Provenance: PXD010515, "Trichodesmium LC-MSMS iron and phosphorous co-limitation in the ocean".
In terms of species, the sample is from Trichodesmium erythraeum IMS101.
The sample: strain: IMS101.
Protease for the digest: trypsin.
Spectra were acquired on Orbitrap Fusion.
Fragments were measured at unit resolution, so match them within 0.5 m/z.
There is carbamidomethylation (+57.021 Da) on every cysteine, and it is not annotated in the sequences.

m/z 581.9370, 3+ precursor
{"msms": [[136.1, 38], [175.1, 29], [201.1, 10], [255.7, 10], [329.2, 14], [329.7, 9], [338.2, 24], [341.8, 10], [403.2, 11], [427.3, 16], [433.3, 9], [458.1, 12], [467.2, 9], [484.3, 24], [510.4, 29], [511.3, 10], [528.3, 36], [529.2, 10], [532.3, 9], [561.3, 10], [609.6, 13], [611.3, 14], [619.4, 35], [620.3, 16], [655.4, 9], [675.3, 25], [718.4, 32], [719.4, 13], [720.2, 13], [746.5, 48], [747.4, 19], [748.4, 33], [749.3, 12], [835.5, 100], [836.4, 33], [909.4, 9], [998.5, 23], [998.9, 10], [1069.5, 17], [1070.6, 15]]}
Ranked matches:
1) RGVNTM(+15.99)AYSESEIDR: confident
Modified residues: oxidation on M6
Mass error: -0.1 ppm
Explained intensity: 70%
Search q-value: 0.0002
Protein match: 3-isopropylmalate dehydrogenase (leuB, Q10WI3)
Position in protein: 158-172
Taxon: Trichodesmium erythraeum
Measured neutral mass: 1742.789 Da
Residues the ladder does not order: R1-N4, I13-D14
Peak assignments: 136.1: imm. Y | 175.1: y1 | 338.2: b6 2+ | 403.2: y3 | 427.3: b4 | 510.4: b5-H2O | 528.3: b5 | 529.2: b5 M+1 | 532.3: y4 | 619.4: y5 | 620.3: y5 M+1 | 675.3: b6 | 746.5: b7 | 747.4: b7 M+1 | 748.4: y6 | 749.3: y6 M+1 | 835.5: y7 | 836.4: y7 M+1 | 909.4: b8 | 998.5: y8 | 1069.5: y9